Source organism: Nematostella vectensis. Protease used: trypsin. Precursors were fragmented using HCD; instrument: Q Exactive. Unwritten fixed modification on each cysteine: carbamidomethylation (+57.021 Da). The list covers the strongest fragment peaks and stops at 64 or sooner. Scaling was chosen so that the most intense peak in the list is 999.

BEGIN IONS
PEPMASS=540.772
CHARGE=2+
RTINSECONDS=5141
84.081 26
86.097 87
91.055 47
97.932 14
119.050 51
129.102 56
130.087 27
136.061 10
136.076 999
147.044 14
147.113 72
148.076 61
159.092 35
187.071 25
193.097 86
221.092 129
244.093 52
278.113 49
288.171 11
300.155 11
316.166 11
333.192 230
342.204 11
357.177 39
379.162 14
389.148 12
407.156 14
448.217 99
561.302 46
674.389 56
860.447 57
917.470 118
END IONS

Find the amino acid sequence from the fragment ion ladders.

Precursor (2+) at m/z 540.772: neutral mass 1079.529 Da.

From the C-terminus, the y series, with water plus one proton (19.018) as its origin:
y1 147.113: +128.095 = K
y2 333.192: +186.079 = W
y3 448.217: +115.025 = D
y4 561.302: +113.085 = L/I
y5 674.389: +113.087 = L/I
y7 860.447: +186.058 = a gap that may be A + D, or E + G (this step gives no order)
y8 917.470: +57.023 = G
Delta (MH+ - last y): 163.07 = Y

Beginning at a proton (1.007), read the b ions from the N-terminus:
b2 221.092: +220.085 = a gap that may be G + Y (this step gives no order)
b3 278.113: +57.021 = G
b4 407.156: +129.043 = E

The match is YGGELIDWK (calculated mass 1079.529 Da). Caveat: nothing in these steps tells L from I.

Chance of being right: 0.99
Peak identities: 84.081: Imm-K-NH3; 86.097: Imm-L/I; 129.102: y1-H2O; 130.087: y1-NH3; 136.076: Imm-Y; 147.113: y1; 159.092: Imm-W; 187.071: GE internal; 193.097: a2; 221.092: b2; 244.093: GGE internal; 278.113: b3; 300.155: GEL internal; 316.166: y2-NH3; 333.192: y2; 342.204: LID internal; 357.177: GGEL internal; 379.162: a4; 389.148: b4-H2O; 407.156: b4; 448.217: y3; 561.302: y4; 674.389: y5; 860.447: y7; 917.470: y8